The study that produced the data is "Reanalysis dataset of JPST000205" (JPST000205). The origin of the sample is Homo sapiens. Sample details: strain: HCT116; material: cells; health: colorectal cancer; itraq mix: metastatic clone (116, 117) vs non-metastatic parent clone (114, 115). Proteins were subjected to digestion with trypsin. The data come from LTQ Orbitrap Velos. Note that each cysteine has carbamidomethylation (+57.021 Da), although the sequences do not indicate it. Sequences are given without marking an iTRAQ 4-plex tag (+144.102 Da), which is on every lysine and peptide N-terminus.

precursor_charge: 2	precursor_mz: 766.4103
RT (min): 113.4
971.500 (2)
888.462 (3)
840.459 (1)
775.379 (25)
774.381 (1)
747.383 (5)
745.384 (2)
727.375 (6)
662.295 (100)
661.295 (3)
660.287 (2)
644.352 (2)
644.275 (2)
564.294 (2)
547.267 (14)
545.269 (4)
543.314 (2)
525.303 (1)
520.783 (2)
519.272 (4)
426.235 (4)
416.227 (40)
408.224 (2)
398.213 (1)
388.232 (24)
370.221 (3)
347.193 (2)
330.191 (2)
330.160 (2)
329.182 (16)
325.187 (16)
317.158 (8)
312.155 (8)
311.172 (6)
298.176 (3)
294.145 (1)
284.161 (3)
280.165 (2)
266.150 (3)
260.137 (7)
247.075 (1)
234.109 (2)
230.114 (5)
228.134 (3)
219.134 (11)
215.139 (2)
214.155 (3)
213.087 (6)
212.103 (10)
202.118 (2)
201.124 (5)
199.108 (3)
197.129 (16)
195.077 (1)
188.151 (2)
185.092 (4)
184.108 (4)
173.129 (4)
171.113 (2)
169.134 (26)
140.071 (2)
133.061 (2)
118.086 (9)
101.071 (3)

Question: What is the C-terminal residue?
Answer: Valine, i.e. V.

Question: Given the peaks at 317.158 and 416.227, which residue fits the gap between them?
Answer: The residue matching the gap of 99.069 is valine (V), residue mass 99.068.

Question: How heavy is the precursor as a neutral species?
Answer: 1530.806 Da, which is the difference m/z − 1.00728 multiplied by 2.

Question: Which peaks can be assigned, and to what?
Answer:
101.071: imm. Q
118.086: y1
169.134: internal PV-CO
171.113: internal TP-CO
197.129: internal PV
199.108: internal TP
201.124: y2-H2O
202.118: internal QT-CO
212.103: internal QT-H2O
215.139: internal LT
219.134: y2
228.134: internal VQ
230.114: internal QT
247.075: internal MD
260.137: b1
280.165: internal TPV-H2O
298.176: internal TPV
317.158: b2
325.187: internal PVQ
329.182: y3-H2O
347.193: y3
388.232: a3
398.213: b3-H2O
416.227: b3
426.235: internal TPVQ
519.272: a4
525.303: y5-H2O
543.314: y5
547.267: b4
662.295: b5
747.383: a6
775.379: b6
888.462: b7
971.500: b8-H2O

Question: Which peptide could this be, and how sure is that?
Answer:
* DGVMDLLTPVQTV | 0.99

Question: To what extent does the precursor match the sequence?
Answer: With a calculated m/z of 766.4115, the error comes to -1.6 ppm.